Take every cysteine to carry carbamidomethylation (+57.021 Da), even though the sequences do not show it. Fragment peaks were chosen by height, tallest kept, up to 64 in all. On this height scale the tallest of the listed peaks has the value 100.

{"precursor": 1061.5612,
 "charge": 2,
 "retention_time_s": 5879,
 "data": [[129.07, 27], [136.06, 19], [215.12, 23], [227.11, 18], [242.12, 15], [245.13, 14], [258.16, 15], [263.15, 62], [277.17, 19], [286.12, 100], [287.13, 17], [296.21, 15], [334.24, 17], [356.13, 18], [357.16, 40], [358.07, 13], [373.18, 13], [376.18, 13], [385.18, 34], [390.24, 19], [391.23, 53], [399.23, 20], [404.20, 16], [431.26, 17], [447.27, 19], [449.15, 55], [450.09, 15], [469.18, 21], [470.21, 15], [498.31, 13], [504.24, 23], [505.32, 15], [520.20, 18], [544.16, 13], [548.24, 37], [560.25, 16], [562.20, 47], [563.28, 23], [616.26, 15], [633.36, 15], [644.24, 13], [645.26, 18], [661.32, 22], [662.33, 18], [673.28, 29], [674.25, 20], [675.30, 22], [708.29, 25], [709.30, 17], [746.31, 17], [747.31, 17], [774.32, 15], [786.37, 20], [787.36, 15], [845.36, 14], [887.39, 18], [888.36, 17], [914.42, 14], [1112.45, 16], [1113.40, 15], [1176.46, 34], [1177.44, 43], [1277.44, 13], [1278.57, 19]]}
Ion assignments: {"263.15": "y2", "391.23": "y3", "504.24": "y4", "708.29": "y6", "1176.46": "y10", "215.12": "b2", "286.12": "b3", "385.18": "b4", "548.24": "b5", "661.32": "b6", "774.32": "b7", "845.36": "b8", "245.13": "y2-18", "373.18": "y3-18", "258.16": "a3", "357.16": "a4", "520.20": "a5", "633.36": "a6 or y5-18", "136.06": "immonium Y"}
Rank 1: VDAVYILATPEEIGFIKPM(ox)
Estimated confidence: 99%
Runners-up: n/a
Mods: oxidation on M19
Molecular formula: C99H156N20O29S
Calculated mass: 2121.1068 Da
Precursor mass error: +0.5 ppm
Precursor neutral mass: 2121.108 Da
Peptide ends: one end was not made by the enzyme

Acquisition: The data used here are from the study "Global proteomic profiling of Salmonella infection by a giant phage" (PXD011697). Organism(s): Salmonella phage SPN3US. The digestion used trypsin. MS instrument: Orbitrap Fusion Lumos. MS2 resolution: low (0.5 m/z tolerance).